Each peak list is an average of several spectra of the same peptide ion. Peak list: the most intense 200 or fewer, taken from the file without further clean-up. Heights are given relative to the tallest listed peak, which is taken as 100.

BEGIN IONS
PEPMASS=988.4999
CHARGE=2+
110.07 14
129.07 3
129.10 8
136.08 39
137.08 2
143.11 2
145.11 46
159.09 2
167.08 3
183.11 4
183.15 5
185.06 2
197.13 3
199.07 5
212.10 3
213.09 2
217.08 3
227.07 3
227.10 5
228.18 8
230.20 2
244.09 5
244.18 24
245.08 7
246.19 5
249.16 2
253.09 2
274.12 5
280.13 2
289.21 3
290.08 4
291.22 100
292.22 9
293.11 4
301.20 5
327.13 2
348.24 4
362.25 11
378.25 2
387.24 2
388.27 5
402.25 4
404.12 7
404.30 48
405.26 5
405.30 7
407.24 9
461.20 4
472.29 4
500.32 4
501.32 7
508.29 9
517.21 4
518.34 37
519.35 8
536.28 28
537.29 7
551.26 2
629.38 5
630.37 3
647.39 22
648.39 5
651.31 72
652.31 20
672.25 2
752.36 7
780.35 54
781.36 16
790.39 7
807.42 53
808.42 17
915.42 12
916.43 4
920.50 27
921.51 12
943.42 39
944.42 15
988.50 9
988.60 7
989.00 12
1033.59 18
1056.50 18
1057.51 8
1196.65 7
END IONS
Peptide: [+144.1021]-VYEDEYLIC[+57.0215]ENLK[+144.1021] (confidence 99%)
Mods: an iTRAQ 4-plex tag on the N-terminus, carbamidomethylation on C9 and an iTRAQ 4-plex tag on K13 | Elemental formula: C83[13C]6H138N18[15N]2O28S | Calculated monoisotopic mass: 1974.9852 Da | Order not fixed by the main ion series: none
Ions assigned:
mz,ion
291.22,y1
651.31,b4
780.35,b5
807.42,y5
404.30,y2
145.11,cleaved tag
943.42,b6
136.08,immonium Y
518.34,y3
536.28,b3
920.50,y6
244.18,b1
647.39,y4
652.31,b4 M+1
1056.50,b7
1033.59,y7
808.42,y5 M+1
781.36,b5 M+1
944.42,b6 M+1
915.42,a6
989.00,parent^2 M+1
921.51,y6 M+1
988.50,parent^2
407.24,b2
292.22,y1 M+1
508.29,a3
1057.51,b7 M+1
519.35,y3 M+1
501.32,y3-NH3
1196.65,y8
752.36,a5
404.12,internal-C[+57.0215]EN
245.08,internal-ED
405.30,y2 M+1
537.29,b3 M+1
790.39,y5-NH3
629.38,y4-H2O
244.09,internal-EN
274.12,internal-IC[+57.0215]
648.39,y4 M+1
293.11,internal-YE
290.08,internal-C[+57.0215]E
916.43,a6 M+1
517.21,internal-IC[+57.0215]EN
217.08,internal-ED-CO
227.07,internal-ED-H2O
630.37,y4-NH3
137.08,immonium Y M+1

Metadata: The sample derives from Plasmodium falciparum. For these spectra the fragmentation method was HCD.